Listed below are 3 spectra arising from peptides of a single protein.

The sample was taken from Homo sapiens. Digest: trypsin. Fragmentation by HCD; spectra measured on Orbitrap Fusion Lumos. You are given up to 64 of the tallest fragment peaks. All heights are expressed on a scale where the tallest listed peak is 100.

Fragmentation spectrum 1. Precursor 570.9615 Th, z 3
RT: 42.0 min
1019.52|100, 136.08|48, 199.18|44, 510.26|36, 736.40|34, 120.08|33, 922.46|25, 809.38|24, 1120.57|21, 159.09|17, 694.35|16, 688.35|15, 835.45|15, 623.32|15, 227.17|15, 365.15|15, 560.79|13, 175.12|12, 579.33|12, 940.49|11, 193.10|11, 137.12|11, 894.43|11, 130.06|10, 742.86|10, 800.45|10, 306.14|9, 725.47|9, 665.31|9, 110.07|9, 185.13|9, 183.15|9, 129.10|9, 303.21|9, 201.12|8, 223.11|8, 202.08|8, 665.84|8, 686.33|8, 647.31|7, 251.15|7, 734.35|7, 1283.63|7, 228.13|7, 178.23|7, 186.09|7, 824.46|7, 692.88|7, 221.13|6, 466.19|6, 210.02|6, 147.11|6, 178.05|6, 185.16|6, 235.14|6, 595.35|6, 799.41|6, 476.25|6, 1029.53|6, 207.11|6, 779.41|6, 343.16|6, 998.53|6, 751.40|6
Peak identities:
| m/z | ion |
|---|---|
| 175.12 | y1 |
| 303.21 | y2 |
| 579.33 | y4 |
| 694.35 | y5 |
| 809.38 | y6 |
| 922.46 | y7 |
| 1019.52 | y8 |
| 510.26 | y8++ |
| 1120.57 | y9 |
| 560.79 | y9++ |
| 1283.63 | y10 |
| 742.86 | y12++ |
| 799.41 | y13++ |
| 227.17 | b2 |
| 734.35 | y12-NH3++ |
| 199.18 | a2 |
| 202.08 | int. NS |
| 228.13 | int. LN |
| 365.15 | int. NSY |
| 466.19 | int. NSYT |
| 120.08 | F immonium |
| 136.08 | Y immonium |
Suggested sequence: ILNSYTPIDDFEKR
Conf.: very strong, 99%

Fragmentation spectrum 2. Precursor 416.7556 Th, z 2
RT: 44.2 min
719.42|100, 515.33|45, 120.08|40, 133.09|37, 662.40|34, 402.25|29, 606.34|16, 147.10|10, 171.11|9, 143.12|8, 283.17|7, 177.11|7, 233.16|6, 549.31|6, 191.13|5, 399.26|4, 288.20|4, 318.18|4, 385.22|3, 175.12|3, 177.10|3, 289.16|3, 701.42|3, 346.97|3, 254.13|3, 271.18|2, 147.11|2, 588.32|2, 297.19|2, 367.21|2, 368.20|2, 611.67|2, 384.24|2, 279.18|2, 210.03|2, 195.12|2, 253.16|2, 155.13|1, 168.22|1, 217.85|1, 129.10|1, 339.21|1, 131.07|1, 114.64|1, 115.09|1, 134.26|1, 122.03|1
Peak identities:
| m/z | ion |
|---|---|
| 288.20 | y2 |
| 402.25 | y3 |
| 515.33 | y4 |
| 662.40 | y5 |
| 719.42 | y6 |
| 171.11 | b2 |
| 318.18 | b3 |
| 701.42 | b6 |
| 271.18 | y2-NH3 |
| 384.24 | y3-H2O |
| 385.22 | y3-NH3 |
| 143.12 | a2 |
| 120.08 | F immonium |
Suggested sequence: LGFLNRL
Conf.: very strong, 99%

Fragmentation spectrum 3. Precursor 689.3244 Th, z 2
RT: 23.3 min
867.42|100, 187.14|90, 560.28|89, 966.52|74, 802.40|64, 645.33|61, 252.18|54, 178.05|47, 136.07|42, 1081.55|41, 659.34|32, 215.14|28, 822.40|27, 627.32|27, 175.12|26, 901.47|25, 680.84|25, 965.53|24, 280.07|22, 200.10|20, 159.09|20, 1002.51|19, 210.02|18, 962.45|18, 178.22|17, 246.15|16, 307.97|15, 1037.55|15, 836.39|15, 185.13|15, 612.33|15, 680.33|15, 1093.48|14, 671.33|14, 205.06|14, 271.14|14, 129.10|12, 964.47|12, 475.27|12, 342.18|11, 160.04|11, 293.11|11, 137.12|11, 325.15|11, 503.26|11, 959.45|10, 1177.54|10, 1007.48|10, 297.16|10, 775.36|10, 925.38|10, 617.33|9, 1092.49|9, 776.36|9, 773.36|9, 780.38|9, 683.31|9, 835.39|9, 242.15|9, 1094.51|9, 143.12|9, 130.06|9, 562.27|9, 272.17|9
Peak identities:
| m/z | ion |
|---|---|
| 175.12 | y1 |
| 503.26 | y4 |
| 560.28 | y5 |
| 802.40 | y7 |
| 901.47 | y8 |
| 1002.51 | y9 |
| 205.06 | b2 |
| 671.33 | b7-H2O |
Suggested sequence: M[Oxidation]GGNTVIEGVNDR
Conf.: very strong, 99%

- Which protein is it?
  Unconventional myosin-Vc (MYO5C, Q9NQX4).